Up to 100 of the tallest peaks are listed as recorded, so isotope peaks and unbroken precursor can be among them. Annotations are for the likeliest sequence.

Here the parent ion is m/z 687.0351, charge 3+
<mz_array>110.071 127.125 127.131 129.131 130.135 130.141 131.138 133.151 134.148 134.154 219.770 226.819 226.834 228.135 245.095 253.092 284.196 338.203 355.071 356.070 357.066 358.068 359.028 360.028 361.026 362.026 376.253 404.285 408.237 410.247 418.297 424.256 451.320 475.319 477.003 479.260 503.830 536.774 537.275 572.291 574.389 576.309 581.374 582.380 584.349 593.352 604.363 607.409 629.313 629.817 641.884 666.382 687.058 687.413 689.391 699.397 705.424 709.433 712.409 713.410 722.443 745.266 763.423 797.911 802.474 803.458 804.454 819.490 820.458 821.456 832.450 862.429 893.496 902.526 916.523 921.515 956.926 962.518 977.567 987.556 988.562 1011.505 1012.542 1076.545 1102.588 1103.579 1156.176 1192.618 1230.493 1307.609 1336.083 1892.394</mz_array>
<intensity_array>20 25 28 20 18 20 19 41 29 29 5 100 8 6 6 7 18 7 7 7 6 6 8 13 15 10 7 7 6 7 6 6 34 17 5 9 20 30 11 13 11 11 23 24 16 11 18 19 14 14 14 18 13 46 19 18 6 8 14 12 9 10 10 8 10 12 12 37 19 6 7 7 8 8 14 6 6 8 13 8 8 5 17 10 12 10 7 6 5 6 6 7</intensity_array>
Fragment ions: 576.309: y5, 689.391: y6 +I, 802.474: y7 +I, 916.523: y8 +N, 987.556: y9 +A, 1102.588: y10 +D, 376.253: b1 +(tmtpro)-A, 475.319: b2 +V, 574.389: b3 +V, 705.424: b4 +M, 820.458: b5 +D, 479.260: b6(2+) +H, 536.774: b7(2+) +D, 572.291: b8(2+) +A, 629.313: b9(2+) +N, 110.071: imm. H, 127.125: reporter, 127.131: reporter, 129.131: reporter, 130.135: reporter, 130.141: reporter, 131.138: reporter, 133.151: reporter, 134.148: reporter, 134.154: reporter, 537.275: b7(2+) isotope, 629.817: b9(2+) isotope, 821.456: b5 isotope, 988.562: y9 isotope
Candidate: (tmtpro)-AVVMDHDANIISVSQR
Est. probability: 99%
Mods: a TMTpro tag on the N-terminus; Mass error: -0.9 ppm; Measured neutral mass: 2058.083 Da

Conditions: Digestion was done with trypsin. MS instrument: Orbitrap Fusion Lumos.